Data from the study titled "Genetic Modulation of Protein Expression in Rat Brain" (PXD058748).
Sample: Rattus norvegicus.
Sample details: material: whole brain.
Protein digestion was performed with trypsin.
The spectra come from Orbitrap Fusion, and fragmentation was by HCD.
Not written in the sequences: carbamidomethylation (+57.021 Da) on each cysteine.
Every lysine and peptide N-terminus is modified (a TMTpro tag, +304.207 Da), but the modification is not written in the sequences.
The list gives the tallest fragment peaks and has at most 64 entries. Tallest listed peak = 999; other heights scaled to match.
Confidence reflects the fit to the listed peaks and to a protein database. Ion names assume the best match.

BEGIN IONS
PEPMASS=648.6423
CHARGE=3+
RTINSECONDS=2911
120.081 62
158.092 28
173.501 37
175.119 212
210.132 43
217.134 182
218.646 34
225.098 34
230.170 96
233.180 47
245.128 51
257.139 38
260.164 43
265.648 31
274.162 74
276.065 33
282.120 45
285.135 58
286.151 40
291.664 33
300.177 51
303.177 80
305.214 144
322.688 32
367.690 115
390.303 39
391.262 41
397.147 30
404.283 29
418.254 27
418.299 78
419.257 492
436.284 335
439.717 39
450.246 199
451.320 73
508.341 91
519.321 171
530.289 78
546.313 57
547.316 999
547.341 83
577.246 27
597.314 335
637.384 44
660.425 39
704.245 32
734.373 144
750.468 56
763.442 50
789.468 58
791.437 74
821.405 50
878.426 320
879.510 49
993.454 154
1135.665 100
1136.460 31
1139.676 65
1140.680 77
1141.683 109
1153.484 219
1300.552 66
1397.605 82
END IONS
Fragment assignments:
175.119,y1
303.177,y2
450.246,y3
597.314,y4
734.373,y5
367.690,y5++
821.405,y6
878.426,y7
439.717,y7++
993.454,y8
1153.484,y9
577.246,y9++
1300.552,y10
1397.605,y11
419.257,b1
547.316,b2
791.437,b4
158.092,y1-NH3
286.151,y2-NH3
1136.460,y9-NH3
530.289,b2-NH3
391.262,a1
519.321,a2
763.442,a4
217.134,PF-CO internal
225.098,SH internal
245.128,PF internal
257.139,HF-CO internal
276.065,CD internal
282.120,GSH internal
285.135,HF internal
397.147,DGSH internal
120.081,immonium F
305.214,cleaved tag
Call: NQPFCDGSHFFQR
Certainty: almost certain, 99%
Precursor error: -0.9 ppm | Cleavages seen: 12 of 12 | Observed mass: 1942.905 Da | Residues whose order the peaks leave open: none